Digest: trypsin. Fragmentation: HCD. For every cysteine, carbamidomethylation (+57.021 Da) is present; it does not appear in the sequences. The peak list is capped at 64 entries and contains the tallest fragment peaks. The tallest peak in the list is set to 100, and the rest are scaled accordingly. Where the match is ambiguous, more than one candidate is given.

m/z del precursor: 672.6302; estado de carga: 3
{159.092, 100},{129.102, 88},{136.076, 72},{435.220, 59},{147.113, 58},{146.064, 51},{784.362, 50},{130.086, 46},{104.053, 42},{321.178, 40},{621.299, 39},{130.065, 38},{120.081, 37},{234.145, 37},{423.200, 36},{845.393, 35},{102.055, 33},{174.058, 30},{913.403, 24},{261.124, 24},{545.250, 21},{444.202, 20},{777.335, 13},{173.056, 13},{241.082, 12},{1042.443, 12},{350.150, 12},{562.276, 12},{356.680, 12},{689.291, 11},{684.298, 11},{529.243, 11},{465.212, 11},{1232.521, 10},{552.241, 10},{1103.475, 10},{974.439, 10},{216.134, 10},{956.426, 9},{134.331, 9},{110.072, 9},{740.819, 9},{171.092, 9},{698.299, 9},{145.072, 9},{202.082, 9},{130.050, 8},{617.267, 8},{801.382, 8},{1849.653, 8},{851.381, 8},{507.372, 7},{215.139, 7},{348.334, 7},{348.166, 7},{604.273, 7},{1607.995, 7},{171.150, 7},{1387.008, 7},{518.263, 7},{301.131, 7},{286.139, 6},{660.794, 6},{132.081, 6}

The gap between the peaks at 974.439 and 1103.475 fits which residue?
Difference 129.036, in line with glutamate (E) (residue mass 129.043).

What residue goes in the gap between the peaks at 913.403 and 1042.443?
The gap is 129.040, which matches glutamate (E), residue mass 129.043.

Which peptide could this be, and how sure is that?
(ac)-MNRTKGDEEEYWNSSK (confidence 99%)

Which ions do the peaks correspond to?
{"immonium E": 102.055, "immonium M": 104.053, "y1-H2O+": 129.102, "y1-NH3+": 130.086, "immonium Y": 136.076, "a1+": 146.064, "y1+": 147.113, "immonium W": 159.092, "int. GD": 173.056, "b1+": 174.058, "int. NS": 202.082, "y2-H2O+": 216.134, "y2+": 234.145, "int. WN": 301.131, "y3+": 321.178, "int. YW": 350.150, "b6-H2O++": 356.680, "b7++": 423.200, "y4+": 435.220, "b3+": 444.202, "b4+": 545.250, "b9++": 552.241, "y5-NH3+": 604.273, "y5+": 621.299, "b11-H2O++": 689.291, "b11++": 698.299, "y6+": 784.362, "b7+": 845.393, "y7+": 913.403, "b8-H2O+": 956.426, "b8+": 974.439, "y8+": 1042.443, "b9+": 1103.475, "b10+": 1232.521}

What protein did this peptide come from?
Spermatogenesis-defective protein 39 homolog (Vipas39, Q8BGQ1), residues 1 to 16.

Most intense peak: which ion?
m/z: 159.092 | Ion: immonium W | Description: the immonium ion of tryptophan

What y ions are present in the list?
y1, y2, y3, y4, y5, y6, y7 and y8.